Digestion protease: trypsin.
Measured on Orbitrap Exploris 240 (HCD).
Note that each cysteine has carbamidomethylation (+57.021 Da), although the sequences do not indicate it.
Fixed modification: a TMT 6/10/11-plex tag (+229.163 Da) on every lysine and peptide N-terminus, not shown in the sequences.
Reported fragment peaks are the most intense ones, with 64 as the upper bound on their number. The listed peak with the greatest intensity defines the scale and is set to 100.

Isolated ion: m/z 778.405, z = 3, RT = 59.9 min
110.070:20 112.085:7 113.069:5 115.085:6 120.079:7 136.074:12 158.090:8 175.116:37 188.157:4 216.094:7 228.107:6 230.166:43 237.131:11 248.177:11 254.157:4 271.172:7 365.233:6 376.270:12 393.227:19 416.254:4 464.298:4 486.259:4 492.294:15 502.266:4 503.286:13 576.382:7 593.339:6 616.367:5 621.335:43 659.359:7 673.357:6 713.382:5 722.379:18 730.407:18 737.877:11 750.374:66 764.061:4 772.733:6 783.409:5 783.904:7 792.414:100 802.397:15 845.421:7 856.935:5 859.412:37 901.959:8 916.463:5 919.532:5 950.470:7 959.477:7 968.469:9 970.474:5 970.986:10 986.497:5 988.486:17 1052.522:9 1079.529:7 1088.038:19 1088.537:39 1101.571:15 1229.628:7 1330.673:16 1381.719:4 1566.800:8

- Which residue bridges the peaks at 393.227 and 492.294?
  The residue mass of valine (V) is 99.068, which matches the gap of 99.067.

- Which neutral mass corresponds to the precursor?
  Applying (m/z − 1.00728) × 3 yields 2332.193 Da.

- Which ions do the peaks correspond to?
  y1 +R 175.116; y3 +QL 416.254; y4 +S 503.286; y5 +I 616.367; y6 +N 730.407; y8 +EE 988.486; y9 +L 1101.571; y10 +Q 1229.628; y11 +T 1330.673; y13^2 +PR 792.414; y14^2 +E 856.935; y16^2 +VE 970.986; b1 +Y 393.227; b2 +V 492.294; b3 +E 621.335; b4 +E 750.374; b6^2 +PR 502.266; b9^2 +TQL 673.357; b10^2 +E 737.877; b11^2 +E 802.397; b12^2 +N 859.412; b14^2 +IS 959.477; y1-NH3 158.090; y2-NH3 271.172; y4-NH3 486.259; y6-NH3 713.382; y8-H2O 970.474; y13-NH3 1566.800; y13-H2O^2 783.409; y13-NH3^2 783.904; b6-NH3 986.497; b14-H2O^2 950.470; a1 365.233; a2 464.298; a3 593.339; a4 722.379; parent-NH3^3 772.733; internal SQ 216.094; internal PR 254.157; Imm-R-NH3 112.085; Imm-Y 136.074; tag ion 230.166

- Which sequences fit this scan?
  {"YVEEPRTQLEENISQLR": 0.99}

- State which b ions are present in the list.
  b1, b2, b3, b4, b6, b9, b10, b11, b12 and b14.